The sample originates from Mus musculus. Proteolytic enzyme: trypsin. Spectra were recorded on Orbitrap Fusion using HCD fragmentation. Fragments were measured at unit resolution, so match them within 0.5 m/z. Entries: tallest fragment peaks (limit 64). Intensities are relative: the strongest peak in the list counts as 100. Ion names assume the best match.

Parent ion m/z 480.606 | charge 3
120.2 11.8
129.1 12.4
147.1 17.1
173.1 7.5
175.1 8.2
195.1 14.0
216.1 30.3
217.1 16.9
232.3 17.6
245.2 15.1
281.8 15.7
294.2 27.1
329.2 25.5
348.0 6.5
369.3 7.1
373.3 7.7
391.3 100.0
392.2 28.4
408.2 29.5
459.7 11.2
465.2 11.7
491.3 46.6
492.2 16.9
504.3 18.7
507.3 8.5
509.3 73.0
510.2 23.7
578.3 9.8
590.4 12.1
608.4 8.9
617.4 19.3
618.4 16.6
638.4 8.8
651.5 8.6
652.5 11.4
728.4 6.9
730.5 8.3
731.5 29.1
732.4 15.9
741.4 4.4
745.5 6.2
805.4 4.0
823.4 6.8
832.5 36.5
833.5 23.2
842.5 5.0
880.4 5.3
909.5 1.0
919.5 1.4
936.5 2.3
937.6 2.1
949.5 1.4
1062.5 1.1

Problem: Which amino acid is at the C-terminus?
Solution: Lysine (K).

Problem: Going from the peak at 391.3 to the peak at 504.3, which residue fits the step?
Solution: It works out to 113.0, which fits leucine or isoleucine (L/I) (residue mass 113.1).

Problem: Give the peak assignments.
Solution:
147.1 → y1
391.3 → y3
504.3 → y4
617.4 → y5
745.5 → y6
832.5 → y7
195.1 → b2
408.2 → b4
509.3 → b5
608.4 → b6
823.4 → b8
936.5 → b9
129.1 → y1-H2O
728.4 → y6-NH3
491.3 → b5-H2O
805.4 → b8-H2O
919.5 → b9-NH3
638.4 → b12-H2O²⁺
294.2 → y2 or b3
120.2 → imm. F
392.2 → y3 M+1
510.2 → b5 M+1
833.5 → y7 M+1

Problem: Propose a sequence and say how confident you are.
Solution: HGVNTVSQIIPFK (very strong)

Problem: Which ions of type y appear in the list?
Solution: y1, y3, y4, y5, y6 and y7.